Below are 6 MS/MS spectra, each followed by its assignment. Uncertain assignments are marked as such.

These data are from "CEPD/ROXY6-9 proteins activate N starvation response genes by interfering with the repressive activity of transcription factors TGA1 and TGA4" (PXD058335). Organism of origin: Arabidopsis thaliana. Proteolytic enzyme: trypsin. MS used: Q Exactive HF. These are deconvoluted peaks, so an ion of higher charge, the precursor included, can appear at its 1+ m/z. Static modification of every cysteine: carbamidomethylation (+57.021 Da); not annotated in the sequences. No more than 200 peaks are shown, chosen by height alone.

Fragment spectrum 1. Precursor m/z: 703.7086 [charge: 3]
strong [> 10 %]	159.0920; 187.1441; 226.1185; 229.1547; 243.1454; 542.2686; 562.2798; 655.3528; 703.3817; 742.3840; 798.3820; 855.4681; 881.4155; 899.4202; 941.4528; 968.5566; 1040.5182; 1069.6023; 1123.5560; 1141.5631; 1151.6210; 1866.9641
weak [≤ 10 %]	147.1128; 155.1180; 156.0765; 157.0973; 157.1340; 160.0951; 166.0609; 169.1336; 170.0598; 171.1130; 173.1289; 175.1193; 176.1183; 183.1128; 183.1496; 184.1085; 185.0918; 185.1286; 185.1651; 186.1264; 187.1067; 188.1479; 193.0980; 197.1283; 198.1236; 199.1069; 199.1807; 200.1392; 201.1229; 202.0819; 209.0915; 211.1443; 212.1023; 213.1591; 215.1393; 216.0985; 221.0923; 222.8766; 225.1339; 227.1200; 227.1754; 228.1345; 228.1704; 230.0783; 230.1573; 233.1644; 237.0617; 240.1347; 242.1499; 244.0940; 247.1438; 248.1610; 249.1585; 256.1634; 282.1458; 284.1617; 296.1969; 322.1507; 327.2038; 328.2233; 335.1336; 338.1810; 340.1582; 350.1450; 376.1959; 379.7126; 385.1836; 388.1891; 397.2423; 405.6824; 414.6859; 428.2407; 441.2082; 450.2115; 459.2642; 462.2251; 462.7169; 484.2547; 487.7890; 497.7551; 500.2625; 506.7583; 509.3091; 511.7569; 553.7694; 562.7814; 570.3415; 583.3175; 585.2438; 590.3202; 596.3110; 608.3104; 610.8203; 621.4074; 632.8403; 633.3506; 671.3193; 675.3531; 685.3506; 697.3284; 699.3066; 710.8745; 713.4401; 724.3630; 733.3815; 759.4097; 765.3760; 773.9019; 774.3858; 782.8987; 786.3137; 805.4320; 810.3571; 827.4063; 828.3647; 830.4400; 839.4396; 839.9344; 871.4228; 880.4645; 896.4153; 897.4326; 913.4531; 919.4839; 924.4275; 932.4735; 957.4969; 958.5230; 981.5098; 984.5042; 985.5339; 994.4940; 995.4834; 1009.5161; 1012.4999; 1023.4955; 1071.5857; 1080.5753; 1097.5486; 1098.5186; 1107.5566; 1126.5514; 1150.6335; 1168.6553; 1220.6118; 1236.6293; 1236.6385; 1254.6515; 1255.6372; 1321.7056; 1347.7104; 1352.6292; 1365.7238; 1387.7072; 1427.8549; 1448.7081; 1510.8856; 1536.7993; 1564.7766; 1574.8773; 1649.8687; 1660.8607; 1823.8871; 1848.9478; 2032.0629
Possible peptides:
#1 NKPPSCGSLVTILSLD(-h2o)GGGVR [0.85]
Molecular formula: C90H153N27O29S
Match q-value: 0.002
Residues whose order the peaks leave open: N1-K2, P3-S8, D16-V20
Fragment matches:
ion	m/z
y1	175.1193
y6	542.2686
y7	655.3528
y8	742.3840
y9	855.4681
y9^2	428.2407
y10	968.5566
y11	1069.6023
y19	1866.9641
b2	243.1454
b8	828.3647
b8^2	414.6859
b9	941.4528
b10	1040.5182
b11	1141.5631
b12	1254.6515
y19-18	1848.9478
b2-18	225.1339
b2-17	226.1185
b8-18	810.3571
b8-18^2	405.6824
b9-17	924.4275
b9-18^2	462.2251
b9-17^2	462.7169
b10-17	1023.4955
b10-18^2	511.7569
b11-18	1123.5560
b11-18^2	562.2798
b12-18	1236.6385
a9	913.4531
internal-GV	157.0973
internal-SL-28	173.1289
internal-SL-18	183.1128
internal-PS	185.0918
internal-LV-28	185.1651
internal-TI-28	187.1441
internal-TI-18	197.1283
internal-IL-28	199.1807
internal-SL	201.1229
internal-LV	213.1591
internal-TI	215.1393
internal-IL	227.1754
internal-PPS	282.1458
internal-TIL	328.2233
internal-TI-28 iso1	188.1479
b2-17 iso1	227.1200
b11-18^2 iso1	562.7814

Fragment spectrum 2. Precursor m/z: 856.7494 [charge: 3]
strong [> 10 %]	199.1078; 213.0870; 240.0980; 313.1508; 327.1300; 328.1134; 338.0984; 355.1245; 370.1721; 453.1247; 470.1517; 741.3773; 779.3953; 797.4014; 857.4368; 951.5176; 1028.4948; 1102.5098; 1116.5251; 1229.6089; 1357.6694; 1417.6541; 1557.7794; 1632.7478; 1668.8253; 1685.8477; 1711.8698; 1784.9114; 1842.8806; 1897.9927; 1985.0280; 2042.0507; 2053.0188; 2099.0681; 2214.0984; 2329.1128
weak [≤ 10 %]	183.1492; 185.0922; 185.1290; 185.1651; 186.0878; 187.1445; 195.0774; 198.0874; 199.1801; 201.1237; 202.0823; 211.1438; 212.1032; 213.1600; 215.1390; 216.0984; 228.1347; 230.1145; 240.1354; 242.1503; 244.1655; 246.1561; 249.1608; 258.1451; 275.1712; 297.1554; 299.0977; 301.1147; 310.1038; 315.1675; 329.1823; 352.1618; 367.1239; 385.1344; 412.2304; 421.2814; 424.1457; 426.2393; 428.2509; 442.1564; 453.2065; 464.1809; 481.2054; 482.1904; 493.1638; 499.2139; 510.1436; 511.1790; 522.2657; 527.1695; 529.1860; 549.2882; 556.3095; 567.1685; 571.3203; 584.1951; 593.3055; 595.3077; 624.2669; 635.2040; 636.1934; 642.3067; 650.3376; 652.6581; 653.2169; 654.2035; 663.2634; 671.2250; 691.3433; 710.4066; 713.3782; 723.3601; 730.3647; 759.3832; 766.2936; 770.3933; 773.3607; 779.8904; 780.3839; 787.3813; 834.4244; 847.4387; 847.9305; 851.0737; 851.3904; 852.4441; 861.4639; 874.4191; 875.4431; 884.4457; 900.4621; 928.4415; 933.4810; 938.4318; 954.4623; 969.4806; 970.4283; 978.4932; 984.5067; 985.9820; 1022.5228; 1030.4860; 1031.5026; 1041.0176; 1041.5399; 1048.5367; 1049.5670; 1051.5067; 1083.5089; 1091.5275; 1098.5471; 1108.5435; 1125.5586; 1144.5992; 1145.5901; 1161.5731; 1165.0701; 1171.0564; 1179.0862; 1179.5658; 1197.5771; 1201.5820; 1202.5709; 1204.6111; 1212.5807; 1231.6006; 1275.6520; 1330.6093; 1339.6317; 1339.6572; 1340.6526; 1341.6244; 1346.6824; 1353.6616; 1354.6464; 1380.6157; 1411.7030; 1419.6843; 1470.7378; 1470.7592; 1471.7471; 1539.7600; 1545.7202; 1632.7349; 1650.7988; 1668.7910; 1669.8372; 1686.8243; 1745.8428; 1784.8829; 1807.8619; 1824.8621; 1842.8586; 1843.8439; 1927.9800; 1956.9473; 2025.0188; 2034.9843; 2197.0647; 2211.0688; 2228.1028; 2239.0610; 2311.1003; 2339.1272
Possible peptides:
#1 (fo)-NPDDGGSIVQSLQISTMFTHHQK [0.75]
Fragment matches:
ion	m/z
y2	275.1712
y3	412.2304
y4	549.2882
y5	650.3376
y6	797.4014
y7	928.4415
y9	1116.5251
y10	1229.6089
y11	1357.6694
y12	1470.7592
y13	1557.7794
y13^2	779.3953
y14	1685.8477
y15	1784.9114
y16	1897.9927
y17	1985.0280
y18	2042.0507
y19	2099.0681
y20	2214.0984
y21	2329.1128
y21^2	1165.0701
b2	240.0980
b3	355.1245
b4	470.1517
b5	527.1695
b6	584.1951
b7	671.2250
y2-17	258.1451
y10-17	1212.5807
y11-18	1339.6572
y11-17	1340.6526
y13-18	1539.7600
y13-18^2	770.3933
y14-17	1668.8253
y14-18^2	834.4244
y15-17^2	884.4457
y17-17^2	984.5067
y18-17	2025.0188
y20-17	2197.0647
y20-18^2	1098.5471
y21-18	2311.1003
b3-17	338.0984
b4-17	453.1247
b5-17	510.1436
b6-17	567.1685
b7-18	653.2169
b7-17	654.2035
b8-18	766.2936
a2	212.1032
a3	327.1300
a4	442.1564
precursor-17^3	851.0737
internal-PD-28	185.0922
internal-IV-28	185.1651
internal-QS-18	198.0874
internal-SI	201.1237
internal-GGS	202.0823
internal-PD	213.0870
internal-IV	213.1600
internal-QS	216.0984
internal-VQ	228.1347
internal-LQ	242.1503
internal-VQS-18	297.1554
internal-VQS	315.1675
internal-PDD	328.1134
internal-QSL	329.1823
internal-PDDG	385.1344
internal-SIVQ	428.2509
internal-PDDGGS	529.1860
y13^2 iso1	779.8904
y14-17 iso1	1669.8372

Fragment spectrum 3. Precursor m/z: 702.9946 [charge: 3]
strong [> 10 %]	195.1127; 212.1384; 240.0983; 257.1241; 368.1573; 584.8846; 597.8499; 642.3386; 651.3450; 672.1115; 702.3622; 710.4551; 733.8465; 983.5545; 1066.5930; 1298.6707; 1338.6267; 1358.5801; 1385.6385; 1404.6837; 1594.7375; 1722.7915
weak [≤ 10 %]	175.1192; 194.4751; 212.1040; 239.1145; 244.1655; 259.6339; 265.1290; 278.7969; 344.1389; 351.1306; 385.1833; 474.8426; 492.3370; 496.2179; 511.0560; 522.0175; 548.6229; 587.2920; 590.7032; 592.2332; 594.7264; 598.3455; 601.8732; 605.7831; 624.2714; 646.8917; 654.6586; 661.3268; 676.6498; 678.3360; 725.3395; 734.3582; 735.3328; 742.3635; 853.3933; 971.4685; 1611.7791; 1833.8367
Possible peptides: unassigned

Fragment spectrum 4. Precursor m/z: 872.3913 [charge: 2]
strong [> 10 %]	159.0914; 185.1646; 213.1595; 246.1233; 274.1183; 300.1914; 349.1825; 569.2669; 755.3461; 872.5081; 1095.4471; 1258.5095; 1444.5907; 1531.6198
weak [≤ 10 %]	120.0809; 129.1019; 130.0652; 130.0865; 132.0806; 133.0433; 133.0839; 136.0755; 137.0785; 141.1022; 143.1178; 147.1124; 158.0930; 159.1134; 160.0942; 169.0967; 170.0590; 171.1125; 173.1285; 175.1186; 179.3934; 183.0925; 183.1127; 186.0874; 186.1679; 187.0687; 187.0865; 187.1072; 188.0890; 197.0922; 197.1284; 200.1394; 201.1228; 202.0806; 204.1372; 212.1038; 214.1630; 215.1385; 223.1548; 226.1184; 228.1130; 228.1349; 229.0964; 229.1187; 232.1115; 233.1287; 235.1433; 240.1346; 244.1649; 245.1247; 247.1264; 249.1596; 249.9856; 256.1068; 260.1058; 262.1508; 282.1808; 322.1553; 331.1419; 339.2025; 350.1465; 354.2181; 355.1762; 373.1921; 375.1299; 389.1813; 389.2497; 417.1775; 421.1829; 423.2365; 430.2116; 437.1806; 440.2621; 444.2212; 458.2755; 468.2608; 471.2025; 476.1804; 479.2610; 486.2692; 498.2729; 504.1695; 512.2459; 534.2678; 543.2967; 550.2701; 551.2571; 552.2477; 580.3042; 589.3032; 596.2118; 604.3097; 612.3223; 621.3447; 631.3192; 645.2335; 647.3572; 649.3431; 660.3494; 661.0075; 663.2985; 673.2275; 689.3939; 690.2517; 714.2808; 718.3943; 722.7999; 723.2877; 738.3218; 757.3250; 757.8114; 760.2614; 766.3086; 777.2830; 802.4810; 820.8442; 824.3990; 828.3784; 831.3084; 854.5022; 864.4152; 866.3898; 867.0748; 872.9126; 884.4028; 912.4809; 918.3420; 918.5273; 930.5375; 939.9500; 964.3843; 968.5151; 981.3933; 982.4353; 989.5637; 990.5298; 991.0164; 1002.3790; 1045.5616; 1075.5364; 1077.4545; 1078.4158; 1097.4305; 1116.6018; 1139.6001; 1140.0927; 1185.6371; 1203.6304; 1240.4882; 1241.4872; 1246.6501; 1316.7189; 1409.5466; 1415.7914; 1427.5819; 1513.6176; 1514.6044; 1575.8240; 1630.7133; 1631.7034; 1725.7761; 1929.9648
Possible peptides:
#1 LVSWYD(-h2o)NEWGYSSR [0.75]
#2 LVSWYDNE(-h2o)WGYSSR [0.10]
Fragment matches under the best match:
ion	m/z
y1	175.1186
y2	262.1508
y3	349.1825
y4	512.2459
y5	569.2669
y6	755.3461
y9	1095.4471
y10	1258.5095
y11	1444.5907
y11^2	722.7999
y12	1531.6198
y12^2	766.3086
b2	213.1595
b3	300.1914
b4	486.2692
y1-17	158.0930
y2-17	245.1247
y5-18	551.2571
y6-17	738.3218
y9-17	1078.4158
y11-17^2	714.2808
y12-18	1513.6176
y12-17	1514.6044
b3-18	282.1808
b4-18	468.2608
b5-18	631.3192
a2	185.1646
a4	458.2755
internal-VS-28	159.1134
internal-VS-18	169.0967
internal-VS	187.1072
internal-SW-28	246.1233
internal-SW-18	256.1068
internal-SW	274.1183
internal-WY-28	322.1553
internal-WY	350.1465
internal-YD(-h2o)N	375.1299
internal-SWY	437.1806
internal-YD(-h2o)NE	504.1695
Y immonium	136.0755
W immonium	159.0914
Y immonium iso1	137.0785
W immonium iso1	160.0942
a2 iso1	186.1679
b2 iso1	214.1630
internal-SW-28 iso1	247.1264

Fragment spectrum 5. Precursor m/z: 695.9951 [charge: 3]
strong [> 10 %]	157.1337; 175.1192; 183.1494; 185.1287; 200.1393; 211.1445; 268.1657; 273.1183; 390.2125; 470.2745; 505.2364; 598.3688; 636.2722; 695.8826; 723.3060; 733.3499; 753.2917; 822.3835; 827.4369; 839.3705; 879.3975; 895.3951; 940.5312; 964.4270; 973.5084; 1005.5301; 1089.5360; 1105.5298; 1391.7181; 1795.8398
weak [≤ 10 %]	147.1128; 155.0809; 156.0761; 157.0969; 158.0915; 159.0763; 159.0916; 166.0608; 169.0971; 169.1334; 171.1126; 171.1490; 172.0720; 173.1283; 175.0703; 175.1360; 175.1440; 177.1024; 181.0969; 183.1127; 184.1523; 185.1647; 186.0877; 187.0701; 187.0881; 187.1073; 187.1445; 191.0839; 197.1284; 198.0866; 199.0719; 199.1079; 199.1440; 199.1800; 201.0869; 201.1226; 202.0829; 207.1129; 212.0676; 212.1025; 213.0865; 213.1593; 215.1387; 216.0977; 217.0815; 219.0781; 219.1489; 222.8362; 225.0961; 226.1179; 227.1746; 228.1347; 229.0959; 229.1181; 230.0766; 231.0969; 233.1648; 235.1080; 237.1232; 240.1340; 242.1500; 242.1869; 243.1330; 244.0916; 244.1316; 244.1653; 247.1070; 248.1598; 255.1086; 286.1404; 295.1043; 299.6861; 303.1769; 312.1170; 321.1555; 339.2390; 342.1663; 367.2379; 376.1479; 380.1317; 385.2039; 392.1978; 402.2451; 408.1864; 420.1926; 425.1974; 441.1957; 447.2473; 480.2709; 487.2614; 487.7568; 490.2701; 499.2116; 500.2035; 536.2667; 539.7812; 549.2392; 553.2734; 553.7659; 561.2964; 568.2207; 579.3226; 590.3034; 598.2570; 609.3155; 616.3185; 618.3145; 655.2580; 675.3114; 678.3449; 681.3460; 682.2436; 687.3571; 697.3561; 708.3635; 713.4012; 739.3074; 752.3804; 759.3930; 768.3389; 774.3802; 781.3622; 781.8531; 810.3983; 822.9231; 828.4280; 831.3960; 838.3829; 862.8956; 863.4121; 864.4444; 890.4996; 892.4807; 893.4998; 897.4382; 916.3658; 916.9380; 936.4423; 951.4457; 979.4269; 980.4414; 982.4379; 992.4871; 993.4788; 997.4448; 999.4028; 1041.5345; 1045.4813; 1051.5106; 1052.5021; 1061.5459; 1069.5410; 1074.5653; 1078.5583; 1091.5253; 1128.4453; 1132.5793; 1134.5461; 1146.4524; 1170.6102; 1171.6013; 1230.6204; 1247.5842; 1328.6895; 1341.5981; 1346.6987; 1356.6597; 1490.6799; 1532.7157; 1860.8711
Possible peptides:
#1 (fo)-HELCNAYTELNDPVVQR [0.35]
Fragment matches:
ion	m/z
y1	175.1192
y2	303.1769
y3	402.2451
y5	598.3688
y5^2	299.6861
y6	713.4012
y7	827.4369
y8	940.5312
y10	1170.6102
b1	166.0608
b2	295.1043
b3	408.1864
b4	568.2207
b6	753.2917
b7	916.3658
b9	1146.4524
y1-17	158.0915
y7-17	810.3983
y14-17^2	831.3960
b8-18	999.4028
b8-18^2	500.2035
b9-18	1128.4453

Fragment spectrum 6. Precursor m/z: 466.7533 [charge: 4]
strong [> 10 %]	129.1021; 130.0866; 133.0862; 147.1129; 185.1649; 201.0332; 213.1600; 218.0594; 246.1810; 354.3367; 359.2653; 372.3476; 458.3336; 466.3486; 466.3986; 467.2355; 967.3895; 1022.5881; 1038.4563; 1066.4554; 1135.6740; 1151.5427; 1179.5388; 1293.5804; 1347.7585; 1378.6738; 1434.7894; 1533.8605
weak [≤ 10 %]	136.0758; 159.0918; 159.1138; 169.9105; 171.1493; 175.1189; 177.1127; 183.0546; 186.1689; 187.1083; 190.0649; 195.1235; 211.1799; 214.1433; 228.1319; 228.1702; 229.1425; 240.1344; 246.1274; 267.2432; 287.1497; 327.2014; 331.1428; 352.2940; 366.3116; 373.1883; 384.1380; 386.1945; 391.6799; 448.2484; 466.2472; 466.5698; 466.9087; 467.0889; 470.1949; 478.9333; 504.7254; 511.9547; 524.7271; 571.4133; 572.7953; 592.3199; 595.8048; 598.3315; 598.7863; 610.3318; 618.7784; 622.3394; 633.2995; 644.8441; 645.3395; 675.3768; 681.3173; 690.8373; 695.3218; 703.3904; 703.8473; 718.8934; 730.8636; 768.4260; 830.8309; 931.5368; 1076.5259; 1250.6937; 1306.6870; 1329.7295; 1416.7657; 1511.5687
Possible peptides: no confident match